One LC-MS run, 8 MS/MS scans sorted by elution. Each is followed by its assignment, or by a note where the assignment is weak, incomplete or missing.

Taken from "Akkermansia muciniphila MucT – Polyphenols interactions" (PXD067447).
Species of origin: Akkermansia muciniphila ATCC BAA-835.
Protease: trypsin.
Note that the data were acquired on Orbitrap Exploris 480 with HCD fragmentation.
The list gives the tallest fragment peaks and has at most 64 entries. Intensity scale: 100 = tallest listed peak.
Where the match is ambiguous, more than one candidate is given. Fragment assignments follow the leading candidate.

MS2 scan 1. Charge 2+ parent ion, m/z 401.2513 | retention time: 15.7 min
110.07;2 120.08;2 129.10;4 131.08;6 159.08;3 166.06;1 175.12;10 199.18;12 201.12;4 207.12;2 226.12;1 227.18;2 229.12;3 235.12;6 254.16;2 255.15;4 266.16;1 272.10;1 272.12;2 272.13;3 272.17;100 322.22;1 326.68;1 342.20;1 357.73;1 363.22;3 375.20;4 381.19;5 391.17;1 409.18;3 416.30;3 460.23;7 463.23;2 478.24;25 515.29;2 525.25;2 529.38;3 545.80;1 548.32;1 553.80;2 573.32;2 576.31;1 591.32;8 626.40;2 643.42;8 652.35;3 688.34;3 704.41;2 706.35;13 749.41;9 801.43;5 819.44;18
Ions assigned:
416.30  y3 +IRK
529.38  y4 +L
643.42  y5 +N
322.22  y5++
357.73  y6++ +A
159.08  b2 +SA
129.10  y1-H2O
626.40  y5-NH3
131.08  a2
Call: SANLIRK 65%

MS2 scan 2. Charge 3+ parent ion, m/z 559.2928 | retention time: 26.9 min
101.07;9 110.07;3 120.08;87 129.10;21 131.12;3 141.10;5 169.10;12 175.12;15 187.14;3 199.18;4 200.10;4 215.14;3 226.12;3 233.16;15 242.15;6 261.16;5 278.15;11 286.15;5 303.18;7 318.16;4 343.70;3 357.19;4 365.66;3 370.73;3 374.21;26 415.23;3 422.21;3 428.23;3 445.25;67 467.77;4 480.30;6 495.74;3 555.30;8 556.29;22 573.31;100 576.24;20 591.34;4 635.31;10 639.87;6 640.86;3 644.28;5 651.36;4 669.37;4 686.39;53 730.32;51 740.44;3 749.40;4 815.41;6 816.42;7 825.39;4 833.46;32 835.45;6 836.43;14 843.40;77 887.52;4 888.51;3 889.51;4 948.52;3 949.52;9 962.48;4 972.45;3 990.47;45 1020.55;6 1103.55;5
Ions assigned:
175.12  y1 +R
303.18  y2 +Q
374.21  y3 +A
445.25  y4 +A
573.31  y5 +Q
686.39  y6 +L
343.70  y6++
833.46  y7 +F
576.24  b5
730.32  b7 +PG
365.66  b7++
843.40  b8 +L
422.21  b8++
990.47  b9 +F
495.74  b9++
1103.55  b10 +L
286.15  y2-NH3
357.19  y3-NH3
428.23  y4-NH3
556.29  y5-NH3
669.37  y6-NH3
825.39  b8-H2O
815.41  a8
962.48  a9
200.10  internal QA
233.16  internal LF-CO
242.15  internal LQ
261.16  internal LF
415.23  internal PGLF
101.07  imm Q
120.08  imm F
Call: KASC[Propionamide]DPGLFLQAAQR 70%

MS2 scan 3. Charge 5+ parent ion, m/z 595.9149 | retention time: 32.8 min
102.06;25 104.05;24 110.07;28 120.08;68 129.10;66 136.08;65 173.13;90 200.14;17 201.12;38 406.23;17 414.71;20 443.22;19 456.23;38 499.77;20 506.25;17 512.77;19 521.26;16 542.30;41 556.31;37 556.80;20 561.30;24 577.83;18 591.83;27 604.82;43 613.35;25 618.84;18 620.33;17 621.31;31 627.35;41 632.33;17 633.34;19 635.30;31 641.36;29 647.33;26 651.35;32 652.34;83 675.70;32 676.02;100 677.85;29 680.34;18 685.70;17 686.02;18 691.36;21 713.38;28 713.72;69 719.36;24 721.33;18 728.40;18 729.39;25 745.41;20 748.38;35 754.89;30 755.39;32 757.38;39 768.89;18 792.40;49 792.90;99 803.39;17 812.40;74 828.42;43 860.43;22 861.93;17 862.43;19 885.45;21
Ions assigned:
406.23  y4
521.26  y5 +D
620.33  y6 +V
748.38  y7 +Q
885.45  y8 +H
621.31  y11++ +ENL
677.85  y12++ +L
719.36  y13++ +T[Dehydrated]
754.89  y14++ +A
812.40  y15++ +D
861.93  y16++ +V
443.22  b4
542.30  b5 +V
641.36  b6 +V
499.77  b9++ +DKN
556.31  b10++ +I
591.83  b11++ +A
627.35  b12++ +A
129.10  y1-H2O
803.39  y15-H2O++
618.84  b12-NH3++
102.06  imm E
110.07  imm H
755.39  y14++ isotope
862.43  y16++ isotope
Call: KGQEVVDKNIAAVDAT[Dehydrated]LENLHQVDTTGK 85%

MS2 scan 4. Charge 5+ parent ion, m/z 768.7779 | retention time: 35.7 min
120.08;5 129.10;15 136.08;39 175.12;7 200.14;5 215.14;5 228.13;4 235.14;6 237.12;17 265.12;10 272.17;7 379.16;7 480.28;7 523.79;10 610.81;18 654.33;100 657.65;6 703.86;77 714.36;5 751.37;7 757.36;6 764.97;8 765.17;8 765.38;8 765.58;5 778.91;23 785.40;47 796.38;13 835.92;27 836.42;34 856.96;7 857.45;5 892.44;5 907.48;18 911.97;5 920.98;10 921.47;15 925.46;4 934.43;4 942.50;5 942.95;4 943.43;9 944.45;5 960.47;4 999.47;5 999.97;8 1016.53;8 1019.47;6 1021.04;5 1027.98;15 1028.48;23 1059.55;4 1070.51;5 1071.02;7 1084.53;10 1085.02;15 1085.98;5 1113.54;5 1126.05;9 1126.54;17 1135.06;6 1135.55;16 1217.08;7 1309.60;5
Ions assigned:
175.12  y1 +R
480.28  y8++
523.79  y9++ +S
610.81  y10++ +C[Propionamide]
654.33  y11++ +S
703.86  y12++ +V
785.40  y13++ +Y
835.92  y14++ +T
920.98  y16++ +GL
911.97  y16-H2O++
765.17  prec-H2O^5
765.38  prec-NH3^5
215.14  internal TL
237.12  internal TY-CO
265.12  internal TY
120.08  imm F
136.08  imm Y
765.58  prec-NH3^5 isotope
836.42  y14++ isotope
921.47  y16++ isotope
Call: LGICGEHGGDPASVKFCNTLGLTYVSC[Propionamide]SPYRVPTAR 40%

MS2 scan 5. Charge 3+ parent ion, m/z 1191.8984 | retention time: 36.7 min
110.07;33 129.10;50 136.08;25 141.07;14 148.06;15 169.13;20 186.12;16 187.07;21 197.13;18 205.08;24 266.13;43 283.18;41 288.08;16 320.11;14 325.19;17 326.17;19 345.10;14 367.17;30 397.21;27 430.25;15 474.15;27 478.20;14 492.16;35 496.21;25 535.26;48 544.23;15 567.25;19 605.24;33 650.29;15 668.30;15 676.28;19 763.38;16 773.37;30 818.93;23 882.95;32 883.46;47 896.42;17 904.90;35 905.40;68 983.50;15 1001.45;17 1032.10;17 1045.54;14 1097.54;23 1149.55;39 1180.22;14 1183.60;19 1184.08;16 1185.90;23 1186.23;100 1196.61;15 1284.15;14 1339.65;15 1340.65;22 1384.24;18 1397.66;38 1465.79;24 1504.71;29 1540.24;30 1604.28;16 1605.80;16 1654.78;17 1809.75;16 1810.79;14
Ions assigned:
535.26  y5
650.29  y6 +D
1339.65  y25++
1604.28  y30++
1654.78  y31++ +T
266.13  b3 +AGH
367.17  b4 +T
496.21  b5 +E
567.25  b6 +A
668.30  b7 +T
896.42  b9 +ID
818.93  b16++
1149.55  y10-H2O
1809.75  y17-NH3
904.90  y17-H2O++
905.40  y17-NH3++
478.20  b5-H2O
763.38  b8-H2O
1185.90  prec-H2O+++
1186.23  prec-NH3+++
325.19  internal PAGV
110.07  imm H
Call: AGHTEATIDLVRMAGLQ[Ammonia-loss]PAGVCCEIM[Oxidation]KEDGTMAR 25% or AGHTEATIDLVRM[Oxidation]AGLQ[Ammonia-loss]PAGVCCEIMKEDGTMAR 10%

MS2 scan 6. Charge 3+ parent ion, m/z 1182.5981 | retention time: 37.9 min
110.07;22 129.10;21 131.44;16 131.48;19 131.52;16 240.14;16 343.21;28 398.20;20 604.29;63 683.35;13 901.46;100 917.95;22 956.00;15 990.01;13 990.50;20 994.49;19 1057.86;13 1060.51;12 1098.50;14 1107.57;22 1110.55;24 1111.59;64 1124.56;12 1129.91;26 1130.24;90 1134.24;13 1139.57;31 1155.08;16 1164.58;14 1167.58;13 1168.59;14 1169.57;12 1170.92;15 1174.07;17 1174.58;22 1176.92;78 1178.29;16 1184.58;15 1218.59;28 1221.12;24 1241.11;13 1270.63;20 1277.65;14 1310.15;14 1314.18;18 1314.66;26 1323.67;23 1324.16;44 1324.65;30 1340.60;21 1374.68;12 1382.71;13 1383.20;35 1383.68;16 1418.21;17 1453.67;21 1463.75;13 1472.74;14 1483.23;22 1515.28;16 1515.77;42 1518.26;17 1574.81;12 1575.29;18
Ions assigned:
1060.51  y10
398.20  b5
129.10  y1-H2O
1174.58  y22-H2O++
901.46  b10-H2O
1277.65  b25-H2O++
110.07  imm H
Call: ASPAALAEAHFLLGRAAFDQGDFKSSISHMAEAK as its M+1 isotope 55% or ASPAALAEAHFLLGRAAFDQ[Deamidated]GDFKSSISHMAEAK 5%

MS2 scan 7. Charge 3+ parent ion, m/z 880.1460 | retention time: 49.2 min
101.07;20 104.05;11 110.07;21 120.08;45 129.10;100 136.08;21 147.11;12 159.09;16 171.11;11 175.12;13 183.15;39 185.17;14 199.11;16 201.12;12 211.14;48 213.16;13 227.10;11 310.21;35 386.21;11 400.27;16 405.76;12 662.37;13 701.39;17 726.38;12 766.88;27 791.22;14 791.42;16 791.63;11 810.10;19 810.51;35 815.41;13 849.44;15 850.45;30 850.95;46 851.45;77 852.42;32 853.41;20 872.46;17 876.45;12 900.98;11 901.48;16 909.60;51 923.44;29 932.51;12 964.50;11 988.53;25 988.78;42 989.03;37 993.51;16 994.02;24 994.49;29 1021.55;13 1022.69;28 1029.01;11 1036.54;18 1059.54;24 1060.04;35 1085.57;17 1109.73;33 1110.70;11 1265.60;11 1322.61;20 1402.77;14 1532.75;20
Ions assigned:
175.12  y1 +R
662.37  y5
701.39  y12++
850.95  y15++ +PSD
993.51  y18++ +GEV
213.16  b2 +VL
310.21  b3 +P
185.17  a2
104.05  imm M
120.08  imm F
851.45  y15++ isotope
994.02  y18++ isotope
Call: VLPLVMGEVPSDPVEILGMKFPN[Deamidated]R 25% or VLPLVMGEVPSDPVEILGMKFPNR as its M+1 isotope 5%

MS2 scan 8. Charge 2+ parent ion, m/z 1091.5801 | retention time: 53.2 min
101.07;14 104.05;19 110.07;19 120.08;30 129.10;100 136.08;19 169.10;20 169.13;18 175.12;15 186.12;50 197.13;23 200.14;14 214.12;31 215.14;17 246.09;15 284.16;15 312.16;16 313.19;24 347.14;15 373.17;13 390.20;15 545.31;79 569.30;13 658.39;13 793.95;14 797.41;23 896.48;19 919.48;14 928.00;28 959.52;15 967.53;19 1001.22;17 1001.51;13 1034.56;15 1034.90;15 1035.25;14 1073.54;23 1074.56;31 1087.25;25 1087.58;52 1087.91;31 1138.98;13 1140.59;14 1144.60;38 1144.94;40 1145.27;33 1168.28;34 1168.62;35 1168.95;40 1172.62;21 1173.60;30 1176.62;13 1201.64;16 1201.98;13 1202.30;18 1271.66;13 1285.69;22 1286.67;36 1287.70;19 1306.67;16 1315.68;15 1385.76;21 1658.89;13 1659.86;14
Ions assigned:
390.20  y3 +NEK
959.52  y8
1074.56  y9 +D
1173.60  y10 +V
1286.67  y11 +I
1385.76  y12 +V
1658.89  y15 +SGE
928.00  y17++ +PV
797.41  b8
896.48  b9 +V
129.10  y1-H2O
373.17  y3-NH3
919.48  y17-NH3++
Call: IVDPVSGEVIVDIN[Deamidated]DLINEK 75%